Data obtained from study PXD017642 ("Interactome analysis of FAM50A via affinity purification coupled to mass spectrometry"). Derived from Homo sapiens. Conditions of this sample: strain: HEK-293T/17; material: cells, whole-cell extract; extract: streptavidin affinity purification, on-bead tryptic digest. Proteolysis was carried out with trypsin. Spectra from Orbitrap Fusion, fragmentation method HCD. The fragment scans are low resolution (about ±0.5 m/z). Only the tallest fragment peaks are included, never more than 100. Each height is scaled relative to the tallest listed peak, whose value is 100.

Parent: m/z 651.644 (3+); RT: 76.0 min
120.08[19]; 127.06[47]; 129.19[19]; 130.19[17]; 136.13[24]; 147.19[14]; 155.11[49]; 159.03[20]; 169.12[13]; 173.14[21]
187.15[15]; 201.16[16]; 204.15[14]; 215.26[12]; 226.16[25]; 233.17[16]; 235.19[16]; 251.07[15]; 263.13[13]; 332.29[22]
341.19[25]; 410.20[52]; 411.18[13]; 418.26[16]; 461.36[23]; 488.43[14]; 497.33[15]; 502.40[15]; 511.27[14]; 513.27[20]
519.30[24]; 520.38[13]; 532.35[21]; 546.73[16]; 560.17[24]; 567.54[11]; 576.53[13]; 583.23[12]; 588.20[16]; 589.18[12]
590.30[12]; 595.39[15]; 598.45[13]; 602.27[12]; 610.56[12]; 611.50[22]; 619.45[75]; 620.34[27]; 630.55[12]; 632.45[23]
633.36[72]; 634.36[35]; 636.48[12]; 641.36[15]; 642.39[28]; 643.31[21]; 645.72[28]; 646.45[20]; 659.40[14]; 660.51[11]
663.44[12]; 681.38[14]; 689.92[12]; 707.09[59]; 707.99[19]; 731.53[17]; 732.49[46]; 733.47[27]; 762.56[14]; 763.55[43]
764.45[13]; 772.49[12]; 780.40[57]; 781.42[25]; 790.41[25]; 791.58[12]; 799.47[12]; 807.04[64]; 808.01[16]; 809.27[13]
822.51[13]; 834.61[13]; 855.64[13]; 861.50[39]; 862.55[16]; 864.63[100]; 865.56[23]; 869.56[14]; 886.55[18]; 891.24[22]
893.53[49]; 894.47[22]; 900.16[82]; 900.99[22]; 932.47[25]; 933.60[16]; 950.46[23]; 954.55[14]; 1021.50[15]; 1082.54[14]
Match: no peptide assigned
Observed mass: 1951.910 Da